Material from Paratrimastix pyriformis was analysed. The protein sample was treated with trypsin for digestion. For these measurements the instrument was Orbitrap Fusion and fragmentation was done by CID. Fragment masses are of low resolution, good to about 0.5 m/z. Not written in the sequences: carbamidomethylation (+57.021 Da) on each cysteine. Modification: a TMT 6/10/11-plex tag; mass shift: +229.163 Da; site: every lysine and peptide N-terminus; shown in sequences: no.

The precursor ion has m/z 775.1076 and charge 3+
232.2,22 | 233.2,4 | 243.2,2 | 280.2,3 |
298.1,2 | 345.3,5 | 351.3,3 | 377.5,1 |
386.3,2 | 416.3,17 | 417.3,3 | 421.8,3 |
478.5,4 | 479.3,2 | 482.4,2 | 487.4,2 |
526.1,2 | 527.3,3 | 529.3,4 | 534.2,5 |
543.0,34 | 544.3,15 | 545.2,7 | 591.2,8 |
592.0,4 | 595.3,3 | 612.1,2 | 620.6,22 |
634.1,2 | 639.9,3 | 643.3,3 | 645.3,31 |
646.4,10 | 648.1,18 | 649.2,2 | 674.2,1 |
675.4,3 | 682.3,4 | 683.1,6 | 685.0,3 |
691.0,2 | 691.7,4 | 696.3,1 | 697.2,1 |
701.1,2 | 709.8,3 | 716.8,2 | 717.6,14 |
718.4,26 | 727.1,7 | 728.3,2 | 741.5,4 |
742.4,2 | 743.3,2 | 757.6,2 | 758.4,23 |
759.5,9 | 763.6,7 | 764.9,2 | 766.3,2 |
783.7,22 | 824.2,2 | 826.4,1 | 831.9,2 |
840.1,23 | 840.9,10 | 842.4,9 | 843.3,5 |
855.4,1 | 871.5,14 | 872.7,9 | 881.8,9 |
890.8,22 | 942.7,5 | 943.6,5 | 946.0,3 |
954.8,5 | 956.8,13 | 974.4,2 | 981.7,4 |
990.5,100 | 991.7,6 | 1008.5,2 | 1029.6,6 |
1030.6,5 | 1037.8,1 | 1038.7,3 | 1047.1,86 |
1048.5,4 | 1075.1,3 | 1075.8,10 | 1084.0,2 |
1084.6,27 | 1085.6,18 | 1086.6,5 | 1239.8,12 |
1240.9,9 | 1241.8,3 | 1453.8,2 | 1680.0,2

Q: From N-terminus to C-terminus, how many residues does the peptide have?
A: Length: 19 residues.

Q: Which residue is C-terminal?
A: R, arginine.

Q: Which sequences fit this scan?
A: WLNQANQPLSALITQALGR (0.99)

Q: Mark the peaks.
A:
  232.2 y_2
  345.3 y_3
  544.3 y_5
  645.3 y_6
  758.4 y_7
  871.5 y_8
  942.7 y_9
  1029.6 y_10
  1239.8 y_12
  620.6 y_12²⁺
  529.3 b_2
  643.3 b_3
  842.4 b_5
  1084.6 b_7
  543.0 b_7²⁺
  648.1 b_9²⁺
  727.1 b_11²⁺
  783.7 b_12²⁺
  840.1 b_13²⁺
  890.8 b_14²⁺
  990.5 b_16²⁺
  1047.1 b_17²⁺
  1075.1 b_18²⁺
  527.3 y_5-NH3
  675.4 y_13-H2O²⁺
  881.8 b_14-H2O²⁺
  416.3 y_4 or b_1
  545.2 y_5 M+1
  646.4 y_6 M+1
  759.5 y_7 M+1
  843.3 b_5 M+1
  1085.6 b_7 M+1
  1240.9 y_12 M+1

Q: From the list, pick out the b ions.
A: b2, b3, b5, b7, b9, b11, b12, b13, b14, b16, b17 and b18.

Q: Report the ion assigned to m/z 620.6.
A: m/z 620.6 represents y_12²⁺, namely the last 12 residues (PLSALITQALGR), charge 2+.

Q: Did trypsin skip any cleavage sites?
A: Zero missed sites.

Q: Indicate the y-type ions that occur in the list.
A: y2, y3, y5, y6, y7, y8, y9, y10 and y12.